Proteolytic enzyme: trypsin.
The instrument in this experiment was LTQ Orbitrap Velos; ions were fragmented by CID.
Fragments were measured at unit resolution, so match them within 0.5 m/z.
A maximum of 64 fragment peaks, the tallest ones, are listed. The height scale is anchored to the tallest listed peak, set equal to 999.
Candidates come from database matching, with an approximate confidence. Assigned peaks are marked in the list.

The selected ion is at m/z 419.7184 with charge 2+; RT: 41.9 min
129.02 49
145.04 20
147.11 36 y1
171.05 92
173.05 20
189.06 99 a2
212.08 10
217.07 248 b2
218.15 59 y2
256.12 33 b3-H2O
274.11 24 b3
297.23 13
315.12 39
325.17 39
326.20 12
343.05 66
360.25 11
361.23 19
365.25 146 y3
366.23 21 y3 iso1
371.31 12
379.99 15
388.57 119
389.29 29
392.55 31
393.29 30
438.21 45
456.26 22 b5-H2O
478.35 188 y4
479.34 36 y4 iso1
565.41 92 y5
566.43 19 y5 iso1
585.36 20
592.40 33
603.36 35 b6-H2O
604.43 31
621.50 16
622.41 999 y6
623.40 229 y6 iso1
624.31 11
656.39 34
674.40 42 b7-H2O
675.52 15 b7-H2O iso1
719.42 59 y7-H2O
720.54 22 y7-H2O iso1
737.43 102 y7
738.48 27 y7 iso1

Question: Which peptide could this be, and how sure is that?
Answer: TDGSIFAK [0.99]

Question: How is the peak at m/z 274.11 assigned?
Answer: At m/z 274.11: b3, corresponding to the first 3 residues (TDG), charge 1+.

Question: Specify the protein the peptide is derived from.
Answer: DNA-directed RNA polymerase subunit alpha (rpoA, Q601I9, Mesomycoplasma hyopneumoniae), residues 216 to 223.

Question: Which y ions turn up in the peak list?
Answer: y1, y2, y3, y4, y5, y6 and y7.